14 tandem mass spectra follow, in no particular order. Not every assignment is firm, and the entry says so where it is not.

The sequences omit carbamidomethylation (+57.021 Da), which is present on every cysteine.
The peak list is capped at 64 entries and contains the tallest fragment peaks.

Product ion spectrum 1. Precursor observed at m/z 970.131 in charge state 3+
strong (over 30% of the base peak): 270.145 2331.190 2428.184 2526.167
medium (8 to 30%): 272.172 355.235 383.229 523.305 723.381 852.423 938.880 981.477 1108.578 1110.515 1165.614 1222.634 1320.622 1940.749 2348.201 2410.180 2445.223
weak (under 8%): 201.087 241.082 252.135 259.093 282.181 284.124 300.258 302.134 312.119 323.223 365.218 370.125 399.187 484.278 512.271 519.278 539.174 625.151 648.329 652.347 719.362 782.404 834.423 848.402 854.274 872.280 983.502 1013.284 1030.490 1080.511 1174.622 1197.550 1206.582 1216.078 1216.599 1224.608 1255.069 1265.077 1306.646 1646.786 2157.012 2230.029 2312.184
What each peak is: 272.172 [y2] | 1320.622 [y13] | 2526.167 [y24] | 270.145 [b3] | 383.229 [b4] | 983.502 [y10-H3PO4] | 1222.634 [y13-H3PO4] | 1646.786 [y16-H3PO4] | 1030.490 [y20-H3PO4^2+] | 2428.184 [y24-H3PO4] | 1255.069 [y24-NH3^2+] | 1306.646 [y26-H3PO4^2+] | 252.135 [b3-H2O] | 365.218 [b4-H2O] | 355.235 [a4] | 282.181 [int. PAI]
Rank 1: TPAIPTAVNLADSRT[Phospho]PAAAAAMNLAS[Phospho]PR
Reliability: 0.60
Not ruled out: TPAIPTAVNLADS[Phospho]RTPAAAAAMNLAS[Phospho]PR (0.30)
The peaks do not settle the modification site.
Protein: Serine/arginine repetitive matrix protein 2 (SRRM2, Q9UQ35)

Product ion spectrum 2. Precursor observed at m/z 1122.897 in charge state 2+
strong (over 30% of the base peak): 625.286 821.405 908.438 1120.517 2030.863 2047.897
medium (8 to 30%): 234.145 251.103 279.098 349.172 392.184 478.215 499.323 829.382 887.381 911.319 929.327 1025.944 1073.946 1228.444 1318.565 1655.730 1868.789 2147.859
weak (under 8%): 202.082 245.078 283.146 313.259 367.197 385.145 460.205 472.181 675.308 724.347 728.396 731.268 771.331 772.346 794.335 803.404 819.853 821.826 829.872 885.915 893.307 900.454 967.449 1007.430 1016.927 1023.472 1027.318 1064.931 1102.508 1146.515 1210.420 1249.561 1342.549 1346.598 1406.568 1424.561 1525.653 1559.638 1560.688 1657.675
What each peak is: 234.145 [y2] | 349.172 [y3] | 478.215 [y4] | 625.286 [y5] | 724.347 [y6] | 821.405 [y7] | 908.438 [y8] | 1023.472 [y9] | 1120.517 [y10] | 1249.561 [y11] | 202.082 [b3] | 460.205 [y4-H2O] | 1102.508 [y10-H2O] | 385.145 [b6-H3PO4] | 472.181 [b7-H3PO4] | 245.078 [int. ED]
Rank 1: GSGS[Phospho]GGSGSDS[Phospho]EPDSPVFEDSK
Reliability: 0.50
Not ruled out: GSGSGGS[Phospho]GSDS[Phospho]EPDSPVFEDSK (0.25); GSGSGGSGS[Phospho]DS[Phospho]EPDSPVFEDSK (0.10); GS[Phospho]GSGGSGSDS[Phospho]EPDSPVFEDSK (0.05)
The peaks do not settle the modification site.
Protein: Sterol regulatory element-binding protein 1 (SREBF1, P36956)

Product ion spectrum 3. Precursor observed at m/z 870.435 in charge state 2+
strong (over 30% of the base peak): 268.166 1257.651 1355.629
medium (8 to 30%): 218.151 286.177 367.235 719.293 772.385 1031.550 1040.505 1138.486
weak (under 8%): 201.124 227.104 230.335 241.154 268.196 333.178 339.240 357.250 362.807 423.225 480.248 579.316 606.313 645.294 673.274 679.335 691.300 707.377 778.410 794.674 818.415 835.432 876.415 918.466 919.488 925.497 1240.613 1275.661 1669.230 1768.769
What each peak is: 218.151 [y2] | 333.178 [y3] | 480.248 [y4] | 579.316 [y5] | 707.377 [y6] | 835.432 [y7] | 1355.629 [y11] | 286.177 [b3] | 201.124 [y2-NH3] | 818.415 [y7-NH3] | 918.466 [y8-H3PO4] | 1031.550 [y9-H3PO4] | 1257.651 [y11-H3PO4] | 268.166 [b3-H2O] | 367.235 [b4-H2O] | 227.104 [int. PE]
Rank 1: ALTVPELT[Phospho]QQVFDAK
Reliability: 0.99
Mods: phosphorylation on T8
Backbone bonds with an ion: 8 of 14
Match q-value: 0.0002
Protein: Tubulin beta chain (TUBB, P07437)
Stretches of unproven order: A1-T3, P5-T8, A14-K15

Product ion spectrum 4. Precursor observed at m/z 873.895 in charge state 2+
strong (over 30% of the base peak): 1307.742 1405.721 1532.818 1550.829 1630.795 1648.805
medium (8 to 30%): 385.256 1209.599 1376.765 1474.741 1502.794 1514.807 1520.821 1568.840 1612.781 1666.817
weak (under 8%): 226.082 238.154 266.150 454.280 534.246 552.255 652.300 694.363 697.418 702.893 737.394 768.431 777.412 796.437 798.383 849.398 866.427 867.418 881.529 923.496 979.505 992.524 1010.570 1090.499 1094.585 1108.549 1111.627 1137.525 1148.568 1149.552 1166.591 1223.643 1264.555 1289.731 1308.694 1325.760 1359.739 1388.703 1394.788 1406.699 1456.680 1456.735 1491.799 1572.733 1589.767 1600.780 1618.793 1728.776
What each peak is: 385.256 [y3] | 552.255 [y4] | 866.427 [y7] | 979.505 [y8] | 1108.549 [y9] | 1209.599 [y10] | 1405.721 [y12] | 1572.733 [y13] | 454.280 [y4-H3PO4] | 534.246 [y4-H2O] | 697.418 [y6-H3PO4] | 849.398 [y7-NH3] | 881.529 [y8-H3PO4] | 1010.570 [y9-H3PO4] | 1111.627 [y10-H3PO4] | 1307.742 [y12-H3PO4] | 1388.703 [y12-NH3] | 694.363 [y12-H2O^2+] | 1474.741 [y13-H3PO4] | 1264.555 [b12-H3PO4]
Rank 1: SSS[Phospho]PVTELASRS[Phospho]PIR
Reliability: 0.95
Mods: phosphorylation on S3 and phosphorylation on S12
Backbone bonds with an ion: 8 of 14
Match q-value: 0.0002
Protein: Serine/arginine repetitive matrix protein 2 (SRRM2, Q9UQ35)
Stretches of unproven order: P4-V5, A9-R11, P13-R15

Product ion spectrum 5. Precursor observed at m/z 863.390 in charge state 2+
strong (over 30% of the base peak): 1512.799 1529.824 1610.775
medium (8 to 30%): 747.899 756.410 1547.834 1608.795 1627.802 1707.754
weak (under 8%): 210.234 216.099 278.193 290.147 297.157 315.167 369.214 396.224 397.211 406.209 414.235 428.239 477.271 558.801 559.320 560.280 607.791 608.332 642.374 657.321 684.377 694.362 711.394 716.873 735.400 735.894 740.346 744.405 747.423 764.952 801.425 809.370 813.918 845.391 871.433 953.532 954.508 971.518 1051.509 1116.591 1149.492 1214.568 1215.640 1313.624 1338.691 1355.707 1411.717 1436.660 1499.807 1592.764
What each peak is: 290.147 [y2] | 740.346 [y5] | 1149.492 [y9] | 216.099 [b2] | 315.167 [b3] | 414.235 [b4] | 428.239 [y3-H2O] | 642.374 [y5-H3PO4] | 809.370 [y6-H3PO4] | 1051.509 [y9-H3PO4] | 1214.568 [y10-H3PO4] | 607.791 [y10-H3PO4^2+] | 1313.624 [y11-H3PO4] | 657.321 [y11-H3PO4^2+] | 297.157 [b3-H2O] | 396.224 [b4-H2O] | 397.211 [b4-NH3] | 560.280 [b5-NH3] | 801.425 [b8-H2O]
Rank 1: QSVVYGGKS[Phospho]T[Phospho]IRDR
Reliability: 0.90
Mods: phosphorylation on S9 and phosphorylation on T10
Backbone bonds with an ion: 6 of 13
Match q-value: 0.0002
Protein: U4/U6 small nuclear ribonucleoprotein Prp31 (PRPF31, Q8WWY3)
Stretches of unproven order: Q1-S2, G6-S9, T10-R12, D13-R14

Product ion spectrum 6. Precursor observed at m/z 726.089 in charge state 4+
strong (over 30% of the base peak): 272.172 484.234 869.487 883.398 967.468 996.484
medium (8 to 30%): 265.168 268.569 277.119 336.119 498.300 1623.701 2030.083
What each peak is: 272.172 [y2] | 967.468 [y8] | 484.234 [y8^2+] | 883.398 [b8] | 996.484 [b9] | 869.487 [y8-H3PO4] | 277.119 [int. FE] | 336.119 [int. GDY]
Rank 1: KPPEADMNIFEDIGDYVPSTTKT[Phospho]PR
Reliability: 0.30
Not ruled out: KPPEADMNIFEDIGDYVPSTT[Phospho]KTPR (0.10); KPPEADMNIFEDIGDYVPS[Phospho]TTKTPR (0.10); KPPEADMNIFEDIGDYVPST[Phospho]TKTPR (0.10)
The peaks do not settle the modification site.

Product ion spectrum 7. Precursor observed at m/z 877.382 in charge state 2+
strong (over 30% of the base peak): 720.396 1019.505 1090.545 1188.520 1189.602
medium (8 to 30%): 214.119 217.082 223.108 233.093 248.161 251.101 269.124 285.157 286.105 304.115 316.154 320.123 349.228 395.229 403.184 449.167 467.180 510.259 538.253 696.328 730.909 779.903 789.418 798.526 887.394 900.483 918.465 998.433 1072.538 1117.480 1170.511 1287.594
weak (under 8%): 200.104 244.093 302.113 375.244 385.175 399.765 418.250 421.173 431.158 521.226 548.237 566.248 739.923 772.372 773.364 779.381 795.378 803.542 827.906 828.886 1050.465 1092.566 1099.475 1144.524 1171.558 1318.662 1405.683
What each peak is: 248.161 [y2] | 395.229 [y3] | 510.259 [y4] | 720.396 [y6] | 887.394 [y7] | 1117.480 [y9] | 1188.520 [y10] | 1287.594 [y11] | 251.101 [b2] | 467.180 [b4] | 566.248 [b5] | 789.418 [y7-H3PO4] | 918.465 [y8-H3PO4] | 998.433 [y8-H2O] | 1019.505 [y9-H3PO4] | 1099.475 [y9-H2O] | 1090.545 [y10-H3PO4] | 1170.511 [y10-H2O] | 1189.602 [y11-H3PO4] | 1318.662 [y12-H3PO4] | 1405.683 [y13-H3PO4] | 233.093 [b2-H2O] | 320.123 [b3-H2O] | 449.167 [b4-H2O] | 548.237 [b5-H2O] | 223.108 [a2] | 538.253 [a5] | 217.082 [int. SE] | 286.105 [int. SSE-H2O] | 304.115 [int. SSE] | 316.154 [int. SEV] | 403.184 [int. SSEV]
Rank 1: YSSEVATES[Phospho]PLDFTK
Reliability: 0.99
Mods: phosphorylation on S9
Backbone bonds with an ion: 9 of 14
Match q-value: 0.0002
Protein: Nucleolar complex protein 3 homolog (NOC3L, Q8WTT2)
Stretches of unproven order: Y1-S2, S3-E4, T7-E8, P10-L11, T14-K15

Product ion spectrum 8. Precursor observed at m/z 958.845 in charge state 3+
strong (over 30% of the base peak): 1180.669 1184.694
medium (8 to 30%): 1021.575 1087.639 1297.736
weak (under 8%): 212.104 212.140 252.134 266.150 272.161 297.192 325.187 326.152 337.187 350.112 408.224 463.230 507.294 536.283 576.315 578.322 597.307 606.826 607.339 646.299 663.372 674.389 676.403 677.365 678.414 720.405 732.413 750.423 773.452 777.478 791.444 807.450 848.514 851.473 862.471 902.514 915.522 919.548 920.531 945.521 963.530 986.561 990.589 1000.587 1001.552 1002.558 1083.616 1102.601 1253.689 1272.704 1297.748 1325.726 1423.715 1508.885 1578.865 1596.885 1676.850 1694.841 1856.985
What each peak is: 674.389 [y8] | 773.452 [y9] | 915.522 [y11] | 986.561 [y12] | 1083.616 [y13] | 1180.669 [y14] | 272.161 [b3] | 597.307 [b6] | 807.450 [b8] | 920.531 [b9] | 1021.575 [b10] | 1694.841 [b17] | 902.514 [b9-H2O] | 1272.704 [b13-H3PO4] | 1596.885 [b17-H3PO4] | 1676.850 [b17-H2O] | 212.104 [int. PGG] | 266.150 [int. PPA] | 325.187 [int. PGGL] | 326.152 [int. PPM] | 337.187 [int. PPAA] | 350.112 [int. PAT[Phospho]] | 408.224 [int. PPAAA] | 507.294 [int. PPAAAV]
Rank 1: AVTPPMPLLTPAT[Phospho]PGGLPPAAAVAAAAATAK
Reliability: 0.90
Mods: phosphorylation on T13
Backbone bonds with an ion: 11 of 30
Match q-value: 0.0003
Protein: Poly(U)-binding-splicing factor PUF60 (PUF60, Q9UHX1)
Stretches of unproven order: A1-T3, P4-M6, P7-L8, P11-L17, A24-K31

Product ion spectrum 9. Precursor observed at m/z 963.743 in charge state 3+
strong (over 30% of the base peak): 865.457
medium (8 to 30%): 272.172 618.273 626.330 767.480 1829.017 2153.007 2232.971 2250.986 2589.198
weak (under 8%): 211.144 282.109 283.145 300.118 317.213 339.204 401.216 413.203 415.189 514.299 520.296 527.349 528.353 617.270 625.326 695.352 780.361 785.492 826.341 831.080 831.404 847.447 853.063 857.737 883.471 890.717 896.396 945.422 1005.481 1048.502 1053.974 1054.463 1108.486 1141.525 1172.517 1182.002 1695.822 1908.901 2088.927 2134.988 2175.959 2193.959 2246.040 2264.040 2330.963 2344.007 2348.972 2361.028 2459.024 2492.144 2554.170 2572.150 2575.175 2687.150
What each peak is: 272.172 [y2] | 401.216 [y3] | 514.299 [y4] | 2348.972 [y21] | 2687.150 [y24] | 896.396 [y24^3+] | 300.118 [b3] | 413.203 [b4] | 1053.974 [y19-H3PO4^2+] | 2193.959 [y20-H3PO4] | 2250.986 [y21-H3PO4] | 2330.963 [y21-H2O] | 2459.024 [y22-H2O] | 2492.144 [y23-H3PO4] | 2589.198 [y24-H3PO4] | 282.109 [b3-H2O]
Rank 1: DSPLQGSGQQNSQAGQRNS[Phospho]TS[Phospho]SIEPR
Reliability: 0.15
Not ruled out: DSPLQGSGQQNSQAGQRNS[Phospho]TSS[Phospho]IEPR (0.10); DSPLQGSGQQNSQAGQRNSTS[Phospho]S[Phospho]IEPR (0.10); DSPLQGSGQQNSQAGQRNS[Phospho]T[Phospho]SSIEPR (0.10)
The peaks do not settle the modification site.

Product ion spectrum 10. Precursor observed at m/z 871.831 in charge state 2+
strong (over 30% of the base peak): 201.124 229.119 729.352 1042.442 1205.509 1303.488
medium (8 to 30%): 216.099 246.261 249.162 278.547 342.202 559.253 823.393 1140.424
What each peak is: 229.119 [b2] | 342.202 [b3] | 559.253 [y5-H3PO4] | 729.352 [y7-H3PO4] | 1140.424 [y10-H3PO4] | 1303.488 [y11-H3PO4] | 201.124 [a2]
Rank 1: EVLYDS[Phospho]EGLS[Phospho]GEER
Reliability: 0.90
Mods: phosphorylation on S6 and phosphorylation on S10
Backbone bonds with an ion: 2 of 13
Protein: Splicing factor, arginine/serine-rich 19 (SCAF1, Q9H7N4)
Stretches of unproven order: E1-V2, Y4-R14

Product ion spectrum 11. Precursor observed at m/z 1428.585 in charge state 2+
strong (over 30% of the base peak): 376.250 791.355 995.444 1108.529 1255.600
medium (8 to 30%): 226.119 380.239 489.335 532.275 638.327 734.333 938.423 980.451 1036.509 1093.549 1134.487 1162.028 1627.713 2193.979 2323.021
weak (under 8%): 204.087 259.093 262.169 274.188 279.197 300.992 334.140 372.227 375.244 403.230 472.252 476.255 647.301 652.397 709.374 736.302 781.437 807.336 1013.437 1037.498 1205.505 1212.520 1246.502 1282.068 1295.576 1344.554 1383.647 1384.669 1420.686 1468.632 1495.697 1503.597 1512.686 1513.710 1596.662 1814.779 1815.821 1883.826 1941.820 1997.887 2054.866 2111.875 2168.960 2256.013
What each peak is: 274.188 [y2] | 403.230 [y3] | 532.275 [y4] | 647.301 [y5] | 734.333 [y6] | 791.355 [y7] | 938.423 [y8] | 995.444 [y9] | 1108.529 [y10] | 1255.600 [y11] | 1383.647 [y12] | 1512.686 [y13] | 1627.713 [y14] | 2054.866 [y20-NH3] | 1246.502 [b15-H3PO4] | 1503.597 [b17-H3PO4] | 259.093 [int. EE] | 334.140 [int. FGE]
Rank 1: AVFGES[Phospho]GGGGGSGEDEQFLGFGSDEEVR
Reliability: 0.55
Not ruled out: AVFGESGGGGGS[Phospho]GEDEQFLGFGSDEEVR (0.35)
The peaks do not settle the modification site.
Protein: Histone-lysine N-methyltransferase 2A (KMT2A, Q03164)

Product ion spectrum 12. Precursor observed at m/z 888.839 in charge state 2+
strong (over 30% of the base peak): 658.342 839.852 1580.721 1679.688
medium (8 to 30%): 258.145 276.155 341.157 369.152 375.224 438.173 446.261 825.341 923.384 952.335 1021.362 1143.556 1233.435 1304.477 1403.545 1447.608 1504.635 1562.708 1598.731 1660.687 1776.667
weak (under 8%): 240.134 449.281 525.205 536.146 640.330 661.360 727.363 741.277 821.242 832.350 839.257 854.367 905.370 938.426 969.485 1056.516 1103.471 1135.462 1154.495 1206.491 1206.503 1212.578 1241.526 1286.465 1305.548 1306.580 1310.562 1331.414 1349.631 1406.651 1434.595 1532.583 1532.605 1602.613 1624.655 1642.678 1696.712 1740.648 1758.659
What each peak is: 276.155 [y2] | 375.224 [y3] | 446.261 [y4] | 658.342 [y6] | 825.341 [y7] | 938.426 [y8] | 1154.495 [y10] | 1241.526 [y11] | 1602.613 [y14] | 369.152 [b4] | 536.146 [b5] | 839.257 [b8] | 952.335 [b9] | 1331.414 [b12] | 258.145 [y2-H2O] | 640.330 [y6-H2O] | 727.363 [y7-H3PO4] | 969.485 [y9-H3PO4] | 1056.516 [y10-H3PO4] | 1143.556 [y11-H3PO4] | 1310.562 [y12-H3PO4] | 1447.608 [y13-H3PO4] | 1504.635 [y14-H3PO4] | 438.173 [b5-H3PO4] | 525.205 [b6-H3PO4] | 741.277 [b8-H3PO4] | 821.242 [b8-H2O] | 854.367 [b9-H3PO4] | 1021.362 [b10-H3PO4] | 1233.435 [b12-H3PO4] | 1304.477 [b13-H3PO4] | 1403.545 [b14-H3PO4] | 1532.583 [b15-H3PO4] | 341.157 [a4] | 839.852 [precursor-H3PO4^2+] | 1776.667 [precursor]
Rank 1: SSGHS[Phospho]SSELS[Phospho]PDAVEK
Reliability: 0.99
Mods: phosphorylation on S5 and phosphorylation on S10
Backbone bonds with an ion: 10 of 15
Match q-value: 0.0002
Protein: Serine/arginine repetitive matrix protein 2 (SRRM2, Q9UQ35)
Stretches of unproven order: G3-H4, S7-E8, P11-D12, E15-K16

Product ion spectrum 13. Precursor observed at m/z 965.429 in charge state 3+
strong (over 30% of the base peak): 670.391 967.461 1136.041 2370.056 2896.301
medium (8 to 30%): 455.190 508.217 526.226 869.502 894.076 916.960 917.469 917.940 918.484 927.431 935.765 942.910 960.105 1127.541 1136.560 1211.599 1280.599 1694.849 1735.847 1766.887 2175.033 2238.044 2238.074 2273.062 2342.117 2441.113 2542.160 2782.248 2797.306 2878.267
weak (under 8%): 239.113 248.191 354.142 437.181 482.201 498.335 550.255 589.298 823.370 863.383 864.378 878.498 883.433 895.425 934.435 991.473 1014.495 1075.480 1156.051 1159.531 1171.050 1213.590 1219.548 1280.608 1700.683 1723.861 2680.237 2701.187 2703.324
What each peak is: 670.391 [y6] | 1211.599 [y11] | 354.142 [b3] | 455.190 [b4] | 526.226 [b5] | 1075.480 [b10] | 1280.608 [y12-H3PO4] | 1136.041 [y21-H3PO4^2+] | 2342.117 [y22-H3PO4] | 437.181 [b4-H2O] | 508.217 [b5-H2O] | 550.255 [int. PPPEE]
Rank 1: SEHTAPPPEEPTDKS[Phospho]PEAEDPLGVER
Reliability: 0.90
Mods: phosphorylation on S15
Backbone bonds with an ion: 6 of 25
Protein: Zinc finger protein 512B (ZNF512B, Q96KM6)
Stretches of unproven order: S1-H3, P6-E10, P11-S15, P16-D20, P21-R26

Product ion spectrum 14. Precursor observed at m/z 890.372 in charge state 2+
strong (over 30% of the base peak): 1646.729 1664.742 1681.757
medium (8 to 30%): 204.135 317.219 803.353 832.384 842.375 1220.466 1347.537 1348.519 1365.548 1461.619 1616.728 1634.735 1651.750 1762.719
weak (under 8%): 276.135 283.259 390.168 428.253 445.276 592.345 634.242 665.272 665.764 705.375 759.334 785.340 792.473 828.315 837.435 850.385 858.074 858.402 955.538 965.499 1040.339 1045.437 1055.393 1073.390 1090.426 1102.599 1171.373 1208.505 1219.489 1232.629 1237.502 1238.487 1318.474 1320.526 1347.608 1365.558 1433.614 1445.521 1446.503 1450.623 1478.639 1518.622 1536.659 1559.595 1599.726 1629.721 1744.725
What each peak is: 204.135 [y2] | 317.219 [y3] | 445.276 [y4] | 592.345 [y5] | 837.435 [y7] | 390.168 [b4] | 428.253 [y4-NH3] | 1040.339 [b9-NH3] | 1090.426 [b10-H3PO4] | 1171.373 [b10-NH3] | 1237.502 [b11-H3PO4] | 1365.548 [b12-H3PO4] | 1445.521 [b12-H2O] | 1446.503 [b12-NH3] | 1478.639 [b13-H3PO4] | 1559.595 [b13-NH3]
Rank 1: QSSSS[Phospho]RDDNMFQIGK
Reliability: 0.30
Not ruled out: QS[Phospho]SSSRDDNMFQIGK (0.30); QSSS[Phospho]SRDDNMFQIGK (0.15); QSS[Phospho]SSRDDNMFQIGK (0.15)
The peaks do not settle the modification site.
Protein: Activated RNA polymerase II transcriptional coactivator p15 (SUB1, P53999)

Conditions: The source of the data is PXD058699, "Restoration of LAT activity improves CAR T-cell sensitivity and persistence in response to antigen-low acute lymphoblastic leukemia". The biological source of the sample is Homo sapiens. Digestion: trypsin. Instrument: Q Exactive HF-X. Peaks come from MaxQuant's processed lists, in which most multiply charged fragments are given as 1+.